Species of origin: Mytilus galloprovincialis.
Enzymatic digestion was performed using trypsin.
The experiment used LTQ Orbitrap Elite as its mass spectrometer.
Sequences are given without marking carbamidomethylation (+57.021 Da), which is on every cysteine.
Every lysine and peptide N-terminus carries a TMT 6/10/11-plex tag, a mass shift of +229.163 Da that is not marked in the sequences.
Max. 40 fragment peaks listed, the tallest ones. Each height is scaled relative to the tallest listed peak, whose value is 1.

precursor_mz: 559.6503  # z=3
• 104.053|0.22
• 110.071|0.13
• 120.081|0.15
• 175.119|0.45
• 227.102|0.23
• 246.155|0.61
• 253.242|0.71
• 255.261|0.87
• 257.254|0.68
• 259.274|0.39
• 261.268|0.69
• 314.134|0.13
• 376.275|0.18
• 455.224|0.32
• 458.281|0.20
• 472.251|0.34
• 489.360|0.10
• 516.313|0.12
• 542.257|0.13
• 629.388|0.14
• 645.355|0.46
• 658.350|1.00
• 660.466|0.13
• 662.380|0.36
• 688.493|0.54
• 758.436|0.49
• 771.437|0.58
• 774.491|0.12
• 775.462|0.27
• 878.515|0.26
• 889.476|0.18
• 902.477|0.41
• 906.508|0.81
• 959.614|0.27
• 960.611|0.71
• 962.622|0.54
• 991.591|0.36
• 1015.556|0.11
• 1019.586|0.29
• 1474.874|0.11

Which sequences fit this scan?
RFEIMIVSPEAR (prob. 99%)

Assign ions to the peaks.
104.053 [imm. M], 120.081 [imm. F], 175.119 [y1], 227.102 [int. PE], 246.155 [y2], 314.134 [int. SPE], 455.224 [y4-NH3], 472.251 [y4], 516.313 [b2-NH3], 542.257 [y5-NH3], 645.355 [b3-NH3], 658.350 [y6], 662.380 [b3], 758.436 [b4-NH3], 771.437 [y7], 775.462 [b4], 878.515 [a5], 889.476 [b5-NH3], 902.477 [y8], 906.508 [b5], 991.591 [a6], 1015.556 [y9], 1019.586 [b6]

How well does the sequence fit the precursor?
With a calculated m/z of 559.6500, the error comes to +0.5 ppm.

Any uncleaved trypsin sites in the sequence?
Missed cleavage count: 1; located after R1.

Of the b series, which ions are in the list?
b3, b4, b5 and b6.